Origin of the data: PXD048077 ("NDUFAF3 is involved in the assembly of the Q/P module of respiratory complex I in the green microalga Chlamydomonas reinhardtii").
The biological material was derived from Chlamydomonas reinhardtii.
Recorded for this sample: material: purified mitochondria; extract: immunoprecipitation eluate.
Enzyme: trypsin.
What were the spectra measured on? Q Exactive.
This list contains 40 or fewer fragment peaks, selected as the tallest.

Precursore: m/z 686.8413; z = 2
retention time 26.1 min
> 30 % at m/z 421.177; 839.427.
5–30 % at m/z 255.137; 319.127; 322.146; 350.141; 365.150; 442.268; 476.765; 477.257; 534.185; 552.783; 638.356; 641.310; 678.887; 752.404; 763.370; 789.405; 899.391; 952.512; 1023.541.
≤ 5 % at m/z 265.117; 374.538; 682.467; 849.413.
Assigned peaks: 638.356 y5, 752.404 y6, 839.427 y7, 952.512 y8, 476.765 y8^2, 1023.541 y9, 350.141 b3, 421.177 b4, 322.146 a3, 365.150 int(SNY)
Call: GEYALSNYTQVK - 0.90
Chemical formula: C61H93N15O21
Calculated mass: 1371.6670 Da
Share of listed intensity explained: 59%
Cleavages seen: 5 of 11
Species: Chlamydomonas reinhardtii
Precursor neutral mass: 1371.668 Da
Residues the ladder does not order: G1-Y3, Y8-K12